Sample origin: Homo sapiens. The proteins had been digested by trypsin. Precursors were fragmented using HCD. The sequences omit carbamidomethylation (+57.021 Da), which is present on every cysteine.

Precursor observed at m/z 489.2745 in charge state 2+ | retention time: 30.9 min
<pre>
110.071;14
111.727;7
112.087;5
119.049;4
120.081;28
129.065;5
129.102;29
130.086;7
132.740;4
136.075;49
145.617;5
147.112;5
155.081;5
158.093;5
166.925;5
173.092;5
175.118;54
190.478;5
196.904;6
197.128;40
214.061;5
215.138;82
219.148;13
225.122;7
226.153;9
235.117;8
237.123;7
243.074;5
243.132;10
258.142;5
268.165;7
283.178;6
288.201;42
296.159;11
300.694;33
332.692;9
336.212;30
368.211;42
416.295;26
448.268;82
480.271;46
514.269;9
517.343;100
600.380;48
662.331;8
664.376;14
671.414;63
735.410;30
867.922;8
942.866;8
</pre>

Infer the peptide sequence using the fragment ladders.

Precursor: m/z 489.2745; charge: 2+; neutral mass: 976.534 Da.

Take water plus a proton (19.018) as the start and read the y series from the C-terminus:
y1 175.118: +156.100 = R
y2 288.201: +113.083 = L/I
y3 416.295: +128.094 = K
y4 517.343: +101.048 = T
y5 664.376: +147.033 = M(+15.99)
y6 735.410: +71.034 = A
Step from the final y ion to the whole peptide (MH+): 242.13 = a gap that fits E + L/I, or K + N (order open)

Partial sequence: (242.13 Da)AM(+15.99)TKLR. Leu and Ile weigh the same, so both are written L.

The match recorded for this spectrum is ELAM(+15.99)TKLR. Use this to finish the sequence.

The gap of 242.13 is EL, calculated 242.127.
The whole peptide comes to 976.538 Da, against 976.534 measured.

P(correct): 99%
Peaks accounted for: {"y4": 517.343, "a2": 215.138, "y6-CH4SO": 671.414, "y1": 175.118, "y5-CH4SO": 600.380, "precursor-H2O++": 480.271, "y2": 288.201, "y6++": 368.211, "y5-CH4SO++": 300.694, "y6": 735.410, "y6-CH4SO++": 336.212, "y3": 416.295, "y5": 664.376, "b3-H2O": 296.159, "b2": 243.132, "y5++": 332.692, "b2-H2O": 225.122, "y1-NH3": 158.093, "imm. R-NH3": 112.087}